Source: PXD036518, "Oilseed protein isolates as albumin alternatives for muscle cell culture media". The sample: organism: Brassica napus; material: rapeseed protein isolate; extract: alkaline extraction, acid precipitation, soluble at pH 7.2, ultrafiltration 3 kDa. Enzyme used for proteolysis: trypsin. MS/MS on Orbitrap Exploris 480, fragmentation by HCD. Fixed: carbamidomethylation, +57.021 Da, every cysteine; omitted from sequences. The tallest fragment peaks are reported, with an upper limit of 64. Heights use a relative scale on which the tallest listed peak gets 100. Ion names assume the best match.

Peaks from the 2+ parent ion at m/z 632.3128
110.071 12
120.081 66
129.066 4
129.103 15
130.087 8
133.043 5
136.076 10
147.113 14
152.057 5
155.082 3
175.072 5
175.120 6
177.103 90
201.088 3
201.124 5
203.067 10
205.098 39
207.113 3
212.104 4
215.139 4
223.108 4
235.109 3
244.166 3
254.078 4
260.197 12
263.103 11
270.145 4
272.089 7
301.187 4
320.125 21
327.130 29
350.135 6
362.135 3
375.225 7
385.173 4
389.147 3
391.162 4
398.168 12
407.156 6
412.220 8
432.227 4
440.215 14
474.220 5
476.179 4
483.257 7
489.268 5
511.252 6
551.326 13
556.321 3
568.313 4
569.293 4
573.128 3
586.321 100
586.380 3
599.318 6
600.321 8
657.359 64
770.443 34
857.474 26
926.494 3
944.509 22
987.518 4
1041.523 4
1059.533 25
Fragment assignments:
- y1 +K, 147.113
- y2 +I, 260.197
- y3 +D, 375.225
- y4 +N, 489.268
- y5 +P, 586.321
- y6 +A, 657.359
- y7 +L, 770.443
- y8 +S, 857.474
- y9 +S, 944.509
- y10 +D, 1059.533
- b2 +GF, 205.098
- b3 +D, 320.125
- b4 +S, 407.156
- y1-H2O, 129.103
- y1-NH3, 130.087
- y5-H2O, 568.313
- y5-NH3, 569.293
- y9-H2O, 926.494
- y10-H2O, 1041.523
- b4-H2O, 389.147
- b5-H2O, 476.179
- a2, 177.103
- internal-SS, 175.072
- internal-SL, 201.124
- internal-DS, 203.067
- internal-PN, 212.104
- internal-FD-CO, 235.109
- internal-FD, 263.103
- internal-PND, 327.130
- internal-FDS, 350.135
- internal-APND, 398.168
- internal-PNDI, 440.215
- immonium F, 120.081
Rank 1: GFDSSLAPNDIK
ID confidence: very strong, 99%
Other candidates: none in contention
Elemental formula: C55H86N14O20
Precursor mass error: -2.6 ppm
Intensity explained: 80%
Measured neutral mass: 1262.611 Da
Order not shown by the fragments: G1-F2